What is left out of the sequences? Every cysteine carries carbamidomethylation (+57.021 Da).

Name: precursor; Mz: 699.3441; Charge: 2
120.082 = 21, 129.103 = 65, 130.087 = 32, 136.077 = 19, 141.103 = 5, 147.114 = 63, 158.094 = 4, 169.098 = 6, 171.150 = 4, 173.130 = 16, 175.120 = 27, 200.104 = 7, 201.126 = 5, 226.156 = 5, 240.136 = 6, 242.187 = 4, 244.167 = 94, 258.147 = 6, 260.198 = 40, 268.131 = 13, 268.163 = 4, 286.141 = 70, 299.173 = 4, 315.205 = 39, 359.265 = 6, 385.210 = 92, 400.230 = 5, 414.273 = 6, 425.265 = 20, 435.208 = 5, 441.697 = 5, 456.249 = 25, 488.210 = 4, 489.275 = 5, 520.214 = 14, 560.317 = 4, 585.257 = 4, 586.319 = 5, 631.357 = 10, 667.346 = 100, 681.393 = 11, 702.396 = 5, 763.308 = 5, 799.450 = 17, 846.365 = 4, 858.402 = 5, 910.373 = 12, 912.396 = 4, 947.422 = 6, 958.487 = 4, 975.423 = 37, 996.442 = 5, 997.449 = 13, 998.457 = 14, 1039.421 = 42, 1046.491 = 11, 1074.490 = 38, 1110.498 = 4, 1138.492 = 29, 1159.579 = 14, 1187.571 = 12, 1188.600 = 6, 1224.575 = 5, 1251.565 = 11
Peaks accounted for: y1 +K at 147.114; y2 +I at 260.198; y3 +V at 359.265; b4 at 520.214; b7 +EGG at 763.308; b8 +F at 910.373; b9 +E at 1039.421; b10 +V at 1138.492; b11 +I at 1251.565; y1-H2O at 129.103; y1-NH3 at 130.087; y2-H2O at 242.187; b9-CH4SO at 975.423; b10-CH4SO at 1074.490; b11-CH4SO at 1187.571; a10 at 1110.498; parent-CH4SO^2 at 667.346; internal-FEVI at 489.275; Imm-F at 120.082
Interpretation: SM[Oxidation]REEGGFEVIK
How sure: 99%
Also possible: none close
Molecular formula: C59H96N16O21S | Calculated monoisotopic mass: 1396.6657 Da | Mass error: +5.7 ppm | Intensity explained: 46% | Bond coverage: 6 of 11 | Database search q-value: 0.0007 | Neutral mass: 1396.674 Da | Stretches of unproven order: S1-E4, E5-G7

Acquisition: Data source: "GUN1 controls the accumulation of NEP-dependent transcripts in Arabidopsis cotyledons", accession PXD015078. Taxonomy: Arabidopsis thaliana. Sample conditions: strain: Col-0; genotype: wild type; material: seedlings (cotyledons); treatment: lincomycin; time: 6 days after sowing; extract: soluble protein fraction. enzyme=trypsin. Instrument used: Q Exactive.